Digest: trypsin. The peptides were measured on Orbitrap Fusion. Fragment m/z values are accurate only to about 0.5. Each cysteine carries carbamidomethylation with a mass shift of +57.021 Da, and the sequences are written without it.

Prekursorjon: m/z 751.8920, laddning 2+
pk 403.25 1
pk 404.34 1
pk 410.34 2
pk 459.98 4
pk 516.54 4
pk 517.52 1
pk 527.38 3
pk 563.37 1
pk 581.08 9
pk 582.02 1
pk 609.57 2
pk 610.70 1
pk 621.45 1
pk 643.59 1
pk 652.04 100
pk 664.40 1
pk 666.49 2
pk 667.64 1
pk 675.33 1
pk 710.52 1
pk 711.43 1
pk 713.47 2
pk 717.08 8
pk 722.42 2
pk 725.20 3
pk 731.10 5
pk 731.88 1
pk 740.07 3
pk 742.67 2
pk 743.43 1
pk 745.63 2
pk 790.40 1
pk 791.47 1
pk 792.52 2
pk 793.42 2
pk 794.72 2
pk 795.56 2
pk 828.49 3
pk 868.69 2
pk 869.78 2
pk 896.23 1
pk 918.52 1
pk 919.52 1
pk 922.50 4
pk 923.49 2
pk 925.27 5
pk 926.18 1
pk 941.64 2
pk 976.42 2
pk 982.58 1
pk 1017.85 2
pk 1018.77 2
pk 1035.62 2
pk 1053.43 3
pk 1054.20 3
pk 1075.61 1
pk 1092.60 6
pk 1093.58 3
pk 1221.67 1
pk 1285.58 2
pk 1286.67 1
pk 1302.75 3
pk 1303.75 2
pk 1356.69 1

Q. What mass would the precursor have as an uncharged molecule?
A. Subtract 1.00728 from the m/z and multiply the result by 2: 1501.769 Da.

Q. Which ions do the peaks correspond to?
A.
y6	722.42
y7	793.42
y8	922.50
y10	1092.60
y12	1302.75
y12(2+)	652.04
y8 iso1	923.49
y10 iso1	1093.58
y12 iso1	1303.75

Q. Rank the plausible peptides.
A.
1. SIPIGIEATDDMLK - 99%

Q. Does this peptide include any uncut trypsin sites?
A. Zero.

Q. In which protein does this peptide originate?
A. BMC domain-containing protein (B2M23_06205, A0A0U3FCA1), residues 12 to 25.